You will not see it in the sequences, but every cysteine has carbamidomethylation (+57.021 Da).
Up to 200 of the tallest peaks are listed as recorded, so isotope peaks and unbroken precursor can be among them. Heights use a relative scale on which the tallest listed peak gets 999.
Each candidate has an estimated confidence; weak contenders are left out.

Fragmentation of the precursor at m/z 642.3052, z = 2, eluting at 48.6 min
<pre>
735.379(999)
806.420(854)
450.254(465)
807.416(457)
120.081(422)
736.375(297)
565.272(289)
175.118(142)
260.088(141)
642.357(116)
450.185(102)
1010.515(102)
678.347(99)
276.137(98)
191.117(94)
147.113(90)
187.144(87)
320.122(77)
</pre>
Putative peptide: ASDGFAGIDGAFR
Confidence: 99%
PTMs: none; Theoretical neutral mass: 1282.5942 Da; Matched intensity: 88%; Residues whose order the peaks leave open: A1-D3, G4-F5, G10-F12
Marked peaks: 120.081 immonium F | 175.118 y1 | 260.088 SDG internal | 320.122 DGF internal | 450.254 y4 | 565.272 y5 | 678.347 y6 | 735.379 y7 | 736.375 y7 isotope | 806.420 y8 | 807.416 y8 isotope | 1010.515 y10

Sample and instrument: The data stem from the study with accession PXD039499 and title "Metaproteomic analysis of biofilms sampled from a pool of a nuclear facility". Recorded for this sample: organism: biofilm bacterial community (Sphingomonas, Caulobacter, Acidovorax); material: biofilm scraped from pool wall; setting: storage pool for radioactive materials in a nuclear facility. Proteins were subjected to digestion with trypsin. The data come from Q Exactive HF.